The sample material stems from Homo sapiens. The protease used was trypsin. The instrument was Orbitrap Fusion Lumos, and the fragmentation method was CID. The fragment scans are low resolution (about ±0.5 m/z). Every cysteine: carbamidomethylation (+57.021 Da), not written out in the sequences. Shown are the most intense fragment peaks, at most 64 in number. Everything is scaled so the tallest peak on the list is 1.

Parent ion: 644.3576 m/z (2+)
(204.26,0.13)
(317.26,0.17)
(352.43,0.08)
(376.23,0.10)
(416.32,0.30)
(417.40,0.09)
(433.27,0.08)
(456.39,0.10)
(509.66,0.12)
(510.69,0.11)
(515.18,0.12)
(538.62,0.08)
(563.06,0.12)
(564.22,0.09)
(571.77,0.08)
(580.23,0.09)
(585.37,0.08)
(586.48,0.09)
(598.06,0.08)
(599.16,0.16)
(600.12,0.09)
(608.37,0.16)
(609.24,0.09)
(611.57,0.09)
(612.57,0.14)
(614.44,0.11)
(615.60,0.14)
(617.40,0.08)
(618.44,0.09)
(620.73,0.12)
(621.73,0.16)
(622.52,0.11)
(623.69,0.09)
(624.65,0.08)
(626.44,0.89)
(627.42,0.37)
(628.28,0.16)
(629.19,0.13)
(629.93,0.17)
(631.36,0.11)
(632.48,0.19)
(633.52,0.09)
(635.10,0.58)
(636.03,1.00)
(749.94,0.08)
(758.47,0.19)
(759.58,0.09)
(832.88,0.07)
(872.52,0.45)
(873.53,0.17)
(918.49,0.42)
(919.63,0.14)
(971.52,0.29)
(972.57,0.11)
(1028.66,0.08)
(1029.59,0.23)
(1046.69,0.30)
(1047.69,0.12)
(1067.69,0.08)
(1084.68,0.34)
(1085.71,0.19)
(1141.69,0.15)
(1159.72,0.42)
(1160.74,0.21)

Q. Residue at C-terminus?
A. Lysine, symbol K.

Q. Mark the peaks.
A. y2 (204.26); y3 (317.26); b3-H2O (352.43); y4 (416.32); y4 isotope (417.40); p-H2O++ (635.10); y7 (758.47); y7 isotope (759.58); b7 (872.52); b7 isotope (873.53); y8 (918.49); y8 isotope (919.63); b8 (971.52); b8 isotope (972.57); y9-H2O (1028.66); y9-NH3 (1029.59); y9 (1046.69); y9 isotope (1047.69); b9-NH3 (1067.69); b9 (1084.68); b9 isotope (1085.71); b10 (1141.69); y10 (1159.72); y10 isotope (1160.74)

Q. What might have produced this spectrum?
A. KLQCLNDVLGK
Probability: 99%

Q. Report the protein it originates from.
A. ATPase family AAA domain-containing protein 5 (ATAD5, Q96QE3), residues 769 to 779.